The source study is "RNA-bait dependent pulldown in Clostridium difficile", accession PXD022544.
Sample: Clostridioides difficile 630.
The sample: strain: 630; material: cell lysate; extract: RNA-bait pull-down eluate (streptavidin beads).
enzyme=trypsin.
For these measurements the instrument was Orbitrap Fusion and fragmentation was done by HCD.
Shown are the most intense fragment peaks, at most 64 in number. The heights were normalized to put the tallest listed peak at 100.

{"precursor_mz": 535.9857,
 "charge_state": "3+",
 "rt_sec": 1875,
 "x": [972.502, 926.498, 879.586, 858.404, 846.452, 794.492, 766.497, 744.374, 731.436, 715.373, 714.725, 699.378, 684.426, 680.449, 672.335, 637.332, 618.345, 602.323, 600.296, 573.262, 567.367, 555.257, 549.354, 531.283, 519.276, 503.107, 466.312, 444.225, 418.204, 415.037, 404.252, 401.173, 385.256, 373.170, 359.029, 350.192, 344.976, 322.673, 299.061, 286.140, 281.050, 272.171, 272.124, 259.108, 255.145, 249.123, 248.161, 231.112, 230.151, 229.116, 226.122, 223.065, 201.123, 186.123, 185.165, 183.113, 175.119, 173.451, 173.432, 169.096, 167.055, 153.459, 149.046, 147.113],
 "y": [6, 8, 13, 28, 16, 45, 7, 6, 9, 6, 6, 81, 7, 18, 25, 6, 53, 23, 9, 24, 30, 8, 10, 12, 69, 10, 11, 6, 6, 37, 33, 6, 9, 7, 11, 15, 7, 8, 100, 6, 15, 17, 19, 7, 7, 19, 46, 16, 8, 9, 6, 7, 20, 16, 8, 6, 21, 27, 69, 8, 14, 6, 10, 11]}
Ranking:
1) RIPVTINLPALQDR | 0.99
Modifications: none
Formula: C71H124N22O20
Calculated mass: 1604.9362 Da
Mass error: -0.6 ppm
Cleavages seen: 9 of 13
Neutral mass: 1604.935 Da
Order taken from the database: R1-V4, Q12-D13
Matched peaks: 175.119 y1, 350.192 y6++, 401.173 y3-NH3, 418.204 y3, 466.312 b4, 531.283 y4, 549.354 b5-H2O, 567.367 b5, 602.323 y5, 680.449 b6, 699.378 y6, 766.497 a7, 794.492 b7, 926.498 y8